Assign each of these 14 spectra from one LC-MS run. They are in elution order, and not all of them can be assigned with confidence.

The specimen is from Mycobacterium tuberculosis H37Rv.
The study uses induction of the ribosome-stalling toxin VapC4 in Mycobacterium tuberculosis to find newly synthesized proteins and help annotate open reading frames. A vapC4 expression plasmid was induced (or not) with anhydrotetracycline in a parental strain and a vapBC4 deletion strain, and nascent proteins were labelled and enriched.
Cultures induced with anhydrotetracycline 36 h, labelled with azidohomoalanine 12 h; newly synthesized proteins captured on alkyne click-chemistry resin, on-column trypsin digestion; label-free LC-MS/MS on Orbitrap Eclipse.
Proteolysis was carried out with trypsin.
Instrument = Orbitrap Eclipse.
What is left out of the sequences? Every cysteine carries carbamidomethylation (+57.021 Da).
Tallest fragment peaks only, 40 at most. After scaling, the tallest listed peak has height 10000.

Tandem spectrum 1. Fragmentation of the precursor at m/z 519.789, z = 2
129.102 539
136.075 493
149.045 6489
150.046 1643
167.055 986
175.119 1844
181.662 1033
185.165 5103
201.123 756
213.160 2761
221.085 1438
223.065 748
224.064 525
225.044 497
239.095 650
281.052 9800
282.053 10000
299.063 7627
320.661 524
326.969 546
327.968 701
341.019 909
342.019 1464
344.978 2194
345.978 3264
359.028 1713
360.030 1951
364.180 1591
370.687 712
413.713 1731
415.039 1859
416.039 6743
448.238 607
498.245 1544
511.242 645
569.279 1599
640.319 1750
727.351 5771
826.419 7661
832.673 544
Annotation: 175.119 -> y1 +R; 498.245 -> y4 +HAD; 569.279 -> y5 +A; 640.319 -> y6 +A; 320.661 -> y6^2; 727.351 -> y7 +S; 364.180 -> y7^2; 826.419 -> y8 +V; 413.713 -> y8^2; 213.160 -> b2 +VI; 185.165 -> a2
Proposed sequence: VIVSAAHADR - 99%
Mods: none

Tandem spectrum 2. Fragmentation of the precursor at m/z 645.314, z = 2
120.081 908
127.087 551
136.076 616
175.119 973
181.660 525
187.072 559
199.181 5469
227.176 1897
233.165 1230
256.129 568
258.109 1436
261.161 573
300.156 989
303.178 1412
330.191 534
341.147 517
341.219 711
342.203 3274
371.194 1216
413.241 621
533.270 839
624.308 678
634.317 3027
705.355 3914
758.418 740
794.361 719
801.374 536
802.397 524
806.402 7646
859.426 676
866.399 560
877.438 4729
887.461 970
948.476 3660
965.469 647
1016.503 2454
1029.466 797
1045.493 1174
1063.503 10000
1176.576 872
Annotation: 624.308 -> y6; 866.399 -> y8 +NQ; 1029.466 -> y9 +Y; 261.161 -> b2 +IF; 965.469 -> y9-CH4SO; 233.165 -> a2; 120.081 -> imm F; 136.076 -> imm Y
Proposed sequence: IFYNQATM(ox)SAK - 90%
Mods: oxidation on M8
Looks chimeric with: LLDAATATTEQR, charge 2, m/z 645.34; its peaks: 175.119 -> y1; 227.176 -> b2; 303.178 -> y2; 342.203 -> b3; 413.241 -> b4; 533.270 -> y4; 634.317 -> y5; 705.355 -> y6; 806.402 -> y7; 877.438 -> y8; 948.476 -> y9; 1063.503 -> y10

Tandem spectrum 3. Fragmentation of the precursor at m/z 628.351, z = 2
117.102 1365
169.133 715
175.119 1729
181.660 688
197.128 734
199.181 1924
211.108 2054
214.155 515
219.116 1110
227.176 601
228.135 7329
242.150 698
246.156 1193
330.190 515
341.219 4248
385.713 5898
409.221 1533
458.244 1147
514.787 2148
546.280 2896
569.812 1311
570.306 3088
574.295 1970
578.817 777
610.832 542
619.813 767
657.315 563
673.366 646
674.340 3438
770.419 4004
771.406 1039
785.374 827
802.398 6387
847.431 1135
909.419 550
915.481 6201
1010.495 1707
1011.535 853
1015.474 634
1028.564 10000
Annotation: 175.119 -> y1 +R; 246.156 -> y2 +A; 409.221 -> y3 +Y; 546.280 -> y4 +H; 674.340 -> y5 +Q; 802.398 -> y6 +Q; 915.481 -> y7 +L; 458.244 -> y7^2; 1028.564 -> y8 +L; 514.787 -> y8^2; 578.817 -> y9^2 +Q; 228.135 -> b2 +VQ; 341.219 -> b3 +L; 657.315 -> y5-NH3; 785.374 -> y6-NH3; 1011.535 -> y8-NH3; 570.306 -> y9-NH3^2; 211.108 -> b2-NH3; 199.181 -> int LL-CO; 214.155 -> int QL-CO; 227.176 -> int LL; 242.150 -> int QL
Proposed sequence: VQLLQQHYAR - 99%
Mods: none

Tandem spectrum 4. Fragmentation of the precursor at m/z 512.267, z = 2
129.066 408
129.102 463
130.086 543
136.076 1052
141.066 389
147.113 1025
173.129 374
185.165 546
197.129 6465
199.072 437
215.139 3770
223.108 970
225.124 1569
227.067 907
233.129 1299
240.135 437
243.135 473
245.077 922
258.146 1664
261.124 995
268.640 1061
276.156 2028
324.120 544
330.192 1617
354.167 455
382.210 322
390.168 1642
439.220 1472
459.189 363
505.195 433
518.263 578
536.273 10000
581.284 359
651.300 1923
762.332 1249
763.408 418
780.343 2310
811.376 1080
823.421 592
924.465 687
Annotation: 581.284 -> y4; 811.376 -> y6 +TE; 924.465 -> y7 +L; 185.165 -> a2; 136.076 -> imm Y
Proposed sequence: VLTEYGWR - 80%; or VTGLDYLDK - 10%
The fragments do not clearly separate these candidates.

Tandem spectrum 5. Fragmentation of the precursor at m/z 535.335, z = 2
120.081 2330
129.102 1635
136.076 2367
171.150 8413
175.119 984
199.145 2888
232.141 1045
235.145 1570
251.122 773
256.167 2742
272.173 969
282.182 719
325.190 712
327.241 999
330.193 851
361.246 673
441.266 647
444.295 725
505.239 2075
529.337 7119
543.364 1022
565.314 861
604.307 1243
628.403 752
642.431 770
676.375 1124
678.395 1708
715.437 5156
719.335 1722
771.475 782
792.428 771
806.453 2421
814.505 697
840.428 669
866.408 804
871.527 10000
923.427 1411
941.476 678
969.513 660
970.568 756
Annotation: 361.246 -> y3 +ITK; 529.337 -> y5 +PA; 628.403 -> y6 +V; 715.437 -> y7 +S; 814.505 -> y8 +V; 871.527 -> y9 +G; 199.145 -> b2 +VV; 256.167 -> b3 +G; 129.102 -> y1-H2O; 171.150 -> a2; 282.182 -> int PAI
Proposed sequence: VVGVSVPAITK - 99%
Mods: none
Looks chimeric with: FGFDVSADGR, charge 2, m/z 535.75; its peaks: 175.119 -> y1; 232.141 -> y2; 505.239 -> y5; 604.307 -> y6; 719.335 -> y7; 866.408 -> y8; 923.427 -> y9

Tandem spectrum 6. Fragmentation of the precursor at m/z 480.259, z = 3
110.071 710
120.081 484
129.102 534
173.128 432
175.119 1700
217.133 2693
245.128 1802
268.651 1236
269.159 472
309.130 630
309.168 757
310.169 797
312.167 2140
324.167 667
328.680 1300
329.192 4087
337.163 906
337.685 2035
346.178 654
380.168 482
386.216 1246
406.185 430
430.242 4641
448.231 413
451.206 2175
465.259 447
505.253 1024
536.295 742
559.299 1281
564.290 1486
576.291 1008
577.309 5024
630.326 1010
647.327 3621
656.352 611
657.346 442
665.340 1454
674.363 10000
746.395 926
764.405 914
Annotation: 175.119 -> y1 +R; 329.192 -> y3 +PG; 430.242 -> y4 +T; 577.309 -> y5 +F; 674.363 -> y6 +P; 337.685 -> y6^2; 337.163 -> b4; 451.206 -> b5 +N; 564.290 -> b6 +I; 665.340 -> b7 +T; 764.405 -> b8 +V; 312.167 -> y3-NH3; 559.299 -> y5-H2O; 656.352 -> y6-H2O; 328.680 -> y6-H2O^2; 647.327 -> b7-H2O; 324.167 -> b7-H2O^2; 746.395 -> b8-H2O; 309.168 -> a4; 536.295 -> a6; 217.133 -> int PF-CO; 245.128 -> int PF; 309.130 -> int GHN; 346.178 -> int PFT; 380.168 -> int AGHN; 110.071 -> imm H; 120.081 -> imm F
Proposed sequence: AAGHNITVPFTPGR picked at isotope +1 - 90%
Mods: none

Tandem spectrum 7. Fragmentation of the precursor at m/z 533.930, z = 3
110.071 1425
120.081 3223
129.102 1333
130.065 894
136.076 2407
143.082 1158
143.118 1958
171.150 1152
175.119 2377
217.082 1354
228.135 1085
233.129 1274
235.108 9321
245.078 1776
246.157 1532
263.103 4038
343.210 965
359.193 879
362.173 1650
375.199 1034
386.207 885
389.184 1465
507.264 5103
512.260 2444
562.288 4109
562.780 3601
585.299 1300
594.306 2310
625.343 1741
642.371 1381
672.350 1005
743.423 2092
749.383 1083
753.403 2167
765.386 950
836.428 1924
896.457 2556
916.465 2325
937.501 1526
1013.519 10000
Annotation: 175.119 -> y1 +R; 765.386 -> y7; 836.428 -> y8 +A; 594.306 -> y11^2 +THI; 245.078 -> b2 +DE; 562.780 -> b11^2; 343.210 -> y3-H2O; 585.299 -> y11-H2O^2; 217.082 -> a2; 110.071 -> imm H; 120.081 -> imm F
Proposed sequence: DEAPTHIAAAFDVSR - 90%
Mods: none
Looks chimeric with: DFVVQPYQIHEAR, charge 3, m/z 534.61; its peaks: 246.157 -> y2; 263.103 -> b2; 362.173 -> b3; 375.199 -> y3; 512.260 -> y4; 625.343 -> y5; 753.403 -> y6; 916.465 -> y7; 1013.519 -> y8

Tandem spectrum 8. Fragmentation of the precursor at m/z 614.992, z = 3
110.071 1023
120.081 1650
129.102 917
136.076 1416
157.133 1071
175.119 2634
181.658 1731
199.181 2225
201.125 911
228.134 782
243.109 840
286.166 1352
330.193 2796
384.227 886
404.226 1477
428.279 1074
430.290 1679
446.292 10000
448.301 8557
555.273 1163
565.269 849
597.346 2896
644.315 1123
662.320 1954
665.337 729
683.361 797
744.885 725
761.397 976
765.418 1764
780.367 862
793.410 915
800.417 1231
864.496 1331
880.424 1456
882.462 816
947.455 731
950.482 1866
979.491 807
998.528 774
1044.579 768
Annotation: 175.119 -> y1 +R; 565.269 -> y4 +NFE; 880.424 -> y7 +SEV; 979.491 -> y8 +V; 800.417 -> y14^2; 555.273 -> b5; 765.418 -> b7 +PL; 864.496 -> b8 +V; 761.397 -> b14-H2O^2; 120.081 -> imm F
Proposed sequence: KDPDVPLVVSEVNFER - 90%
Mods: none

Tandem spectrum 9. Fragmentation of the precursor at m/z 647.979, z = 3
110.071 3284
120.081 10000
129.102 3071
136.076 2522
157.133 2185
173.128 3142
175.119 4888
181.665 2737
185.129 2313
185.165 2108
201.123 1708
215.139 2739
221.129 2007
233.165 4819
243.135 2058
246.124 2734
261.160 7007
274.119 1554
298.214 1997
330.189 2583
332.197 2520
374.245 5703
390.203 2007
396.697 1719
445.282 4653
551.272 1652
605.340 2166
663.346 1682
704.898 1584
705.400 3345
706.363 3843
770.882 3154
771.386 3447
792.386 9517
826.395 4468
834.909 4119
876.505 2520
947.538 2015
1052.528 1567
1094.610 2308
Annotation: 175.119 -> y1 +R; 706.363 -> y13^2; 770.882 -> y14^2 +E; 834.909 -> y15^2 +Q; 274.119 -> b2 +SW; 826.395 -> y15-NH3^2; 246.124 -> a2; 120.081 -> imm F; 771.386 -> y14^2 13C
Proposed sequence: SWQESGFNVFSGGDLRR - 90%
Mods: none

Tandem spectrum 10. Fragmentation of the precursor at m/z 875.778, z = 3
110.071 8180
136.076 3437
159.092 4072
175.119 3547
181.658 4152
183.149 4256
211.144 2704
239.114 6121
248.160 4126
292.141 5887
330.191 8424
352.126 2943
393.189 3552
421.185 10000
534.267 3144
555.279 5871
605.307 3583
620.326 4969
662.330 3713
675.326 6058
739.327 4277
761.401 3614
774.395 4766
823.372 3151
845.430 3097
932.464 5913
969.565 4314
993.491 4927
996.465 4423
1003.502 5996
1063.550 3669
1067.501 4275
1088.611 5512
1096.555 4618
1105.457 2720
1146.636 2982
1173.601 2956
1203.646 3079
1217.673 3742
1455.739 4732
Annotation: 175.119 -> y1 +R; 739.327 -> y7; 996.465 -> y10 +SAV; 1067.501 -> y11 +A; 845.430 -> y18^2; 239.114 -> b2 +HT; 393.189 -> b4 +PG; 993.491 -> b10; 1203.646 -> b12 +PL; 675.326 -> y7-CH4SO; 774.395 -> y8-CH4SO; 932.464 -> y10-CH4SO; 1003.502 -> y11-CH4SO; 1173.601 -> b25-H2O^2; 110.071 -> imm H
Proposed sequence: HTPGVEITTGPLGQGLASAVGMAM(ox)ASR - 50%; or HTPGVEITTGPLGQGLASAVGM(ox)AMASR - 40%
Positional isomers that this scan does not fully resolve.

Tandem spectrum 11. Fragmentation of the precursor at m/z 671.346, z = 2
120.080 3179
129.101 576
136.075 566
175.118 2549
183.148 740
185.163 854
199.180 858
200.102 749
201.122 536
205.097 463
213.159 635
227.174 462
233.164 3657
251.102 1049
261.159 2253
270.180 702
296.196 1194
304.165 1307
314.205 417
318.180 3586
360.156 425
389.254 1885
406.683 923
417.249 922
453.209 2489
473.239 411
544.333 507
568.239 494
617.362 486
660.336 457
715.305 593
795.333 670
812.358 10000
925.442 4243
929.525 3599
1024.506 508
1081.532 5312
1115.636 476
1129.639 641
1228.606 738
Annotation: 175.118 -> y1 +R; 453.209 -> y3 +YD; 568.239 -> y4 +D; 715.305 -> y5 +F; 812.358 -> y6 +P; 406.683 -> y6^2; 925.442 -> y7 +L; 1024.506 -> y8 +V; 1081.532 -> y9 +G; 1228.606 -> y10 +F; 261.159 -> b2 +LF; 318.180 -> b3 +G; 417.249 -> b4 +V; 795.333 -> y6-NH3; 233.164 -> a2; 389.254 -> a4; 185.163 -> int VL-CO; 205.097 -> int FG; 213.159 -> int VL; 270.180 -> int GVL; 304.165 -> int FGV; 360.156 -> int PFD; 473.239 -> int LPFD; 120.080 -> imm F; 136.075 -> imm Y
Proposed sequence: LFGVLPFDYDR - 99%
Mods: none

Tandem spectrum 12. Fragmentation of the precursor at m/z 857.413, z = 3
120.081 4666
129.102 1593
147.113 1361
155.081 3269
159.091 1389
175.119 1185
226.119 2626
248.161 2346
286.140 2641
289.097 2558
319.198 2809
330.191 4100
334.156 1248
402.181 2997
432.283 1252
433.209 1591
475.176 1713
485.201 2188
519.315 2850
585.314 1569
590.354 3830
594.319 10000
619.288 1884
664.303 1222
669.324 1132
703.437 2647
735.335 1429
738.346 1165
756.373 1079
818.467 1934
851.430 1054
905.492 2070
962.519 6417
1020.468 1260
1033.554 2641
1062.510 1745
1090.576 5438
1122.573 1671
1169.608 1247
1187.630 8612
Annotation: 147.113 -> y1 +K; 248.161 -> y2 +T; 319.198 -> y3 +A; 432.283 -> y4 +L; 519.315 -> y5 +S; 590.354 -> y6 +A; 703.437 -> y7 +L; 818.467 -> y8 +D; 905.492 -> y9 +S; 962.519 -> y10 +G; 1033.554 -> y11 +A; 1090.576 -> y12 +G; 1187.630 -> y13 +P; 594.319 -> y13^2; 286.140 -> b3 +GDI; 433.209 -> b4 +F; 619.288 -> b5 +W; 1020.468 -> b8 +CQL; 129.102 -> y1-H2O; 585.314 -> y13-H2O^2; 155.081 -> int PG; 226.119 -> int PGA; 289.097 -> int CQ; 334.156 -> int FW; 402.181 -> int CQL; 475.176 -> int WCQ; 485.201 -> int PGAGSD; 120.081 -> imm F; 159.091 -> imm W
Proposed sequence: GDIFWCQLFSEPGAGSDLASLATK - 99%
Mods: only the fixed ones

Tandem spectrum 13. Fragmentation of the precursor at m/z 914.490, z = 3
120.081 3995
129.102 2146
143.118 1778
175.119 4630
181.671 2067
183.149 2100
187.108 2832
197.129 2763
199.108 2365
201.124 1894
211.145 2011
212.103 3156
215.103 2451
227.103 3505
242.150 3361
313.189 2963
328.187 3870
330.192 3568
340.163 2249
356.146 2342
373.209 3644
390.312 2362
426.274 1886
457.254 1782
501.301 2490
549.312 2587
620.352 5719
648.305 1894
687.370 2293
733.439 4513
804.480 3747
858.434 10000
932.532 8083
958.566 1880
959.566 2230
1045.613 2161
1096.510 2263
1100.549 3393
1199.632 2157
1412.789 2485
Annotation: 175.119 -> y1 +R; 648.305 -> y6; 858.434 -> y8 +PL; 1100.549 -> y10 +EL; 1199.632 -> y11 +V; 242.150 -> b3 +GLA; 313.189 -> b4 +A; 426.274 -> b5 +L; 143.118 -> a2
Proposed sequence: GLAALLSVATGSTETGLVELPLGATEDR - 90%
Mods: none

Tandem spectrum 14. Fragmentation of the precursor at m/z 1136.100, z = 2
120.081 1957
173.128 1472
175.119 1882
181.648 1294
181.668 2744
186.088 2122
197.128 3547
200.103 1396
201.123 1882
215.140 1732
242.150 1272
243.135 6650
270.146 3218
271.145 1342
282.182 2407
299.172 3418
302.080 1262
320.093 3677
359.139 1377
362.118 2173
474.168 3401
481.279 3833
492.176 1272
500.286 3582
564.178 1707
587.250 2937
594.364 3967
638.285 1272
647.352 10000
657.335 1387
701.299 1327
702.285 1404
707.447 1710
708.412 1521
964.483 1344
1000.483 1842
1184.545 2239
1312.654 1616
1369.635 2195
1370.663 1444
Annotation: 320.093 -> b3 +DGM(ox); 492.176 -> b5 +AT; 1000.483 -> b10; 1312.654 -> b13 +AQI; 243.135 -> y2-H2O; 302.080 -> b3-H2O; 474.168 -> b5-H2O; 587.250 -> b6-H2O; 701.299 -> b7-H2O; 702.285 -> b7-NH3; 282.182 -> int PLA; 299.172 -> int IGQ; 481.279 -> int PLAAQ; 594.364 -> int PLAAQI
Proposed sequence: DGM(ox)ATLNPLAAQIIGQLSSLEI - 60%